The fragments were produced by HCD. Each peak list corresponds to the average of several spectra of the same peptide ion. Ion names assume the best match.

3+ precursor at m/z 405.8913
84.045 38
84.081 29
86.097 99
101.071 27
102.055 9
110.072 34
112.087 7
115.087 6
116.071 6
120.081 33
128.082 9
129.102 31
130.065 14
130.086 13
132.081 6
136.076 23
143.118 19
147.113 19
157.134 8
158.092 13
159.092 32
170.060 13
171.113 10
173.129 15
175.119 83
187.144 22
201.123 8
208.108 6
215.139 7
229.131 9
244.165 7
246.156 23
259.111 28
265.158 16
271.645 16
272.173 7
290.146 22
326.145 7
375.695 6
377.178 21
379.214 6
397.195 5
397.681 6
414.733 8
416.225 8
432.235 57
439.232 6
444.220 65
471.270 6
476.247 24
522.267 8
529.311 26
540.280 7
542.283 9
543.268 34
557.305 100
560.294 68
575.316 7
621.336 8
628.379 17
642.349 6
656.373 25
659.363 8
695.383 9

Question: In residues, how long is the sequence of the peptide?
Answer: The peptide is 10 residues long.

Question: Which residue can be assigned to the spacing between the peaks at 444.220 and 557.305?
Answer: A gap of 113.085 fits leucine or isoleucine (L/I), residue mass 113.084.

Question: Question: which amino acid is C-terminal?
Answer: Arginine, written R.

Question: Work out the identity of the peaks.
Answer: 175.119 (y1) | 246.156 (y2) | 432.235 (y3) | 560.294 (y4) | 659.363 (y5) | 158.092 (b3^2+) | 444.220 (b4) | 557.305 (b5) | 656.373 (b6) | 229.131 (y2-17) | 208.108 (y3-17^2+) | 542.283 (y4-18) | 543.268 (y4-17) | 540.280 (b5-17) | 416.225 (a4) | 529.311 (a5) | 628.379 (a6) | 84.045 (imm(E-18)) | 86.097 (imm(L/I)) | 101.071 (imm(Q)) | 102.055 (imm(E)) | 112.087 (imm(R-17)) | 159.092 (imm(W))

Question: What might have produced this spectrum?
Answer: TRGELVQWAR - 99%

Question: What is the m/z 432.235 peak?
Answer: m/z: 432.235 | Ion: y3 | Description: the last 3 residues (WAR), charge 1+

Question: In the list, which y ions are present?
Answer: y1, y2, y3, y4 and y5.

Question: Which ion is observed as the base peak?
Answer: m/z 557.305, ion b5, the first 5 residues (TRGEL), charge 1+.

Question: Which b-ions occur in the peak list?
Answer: b3, b4, b5 and b6.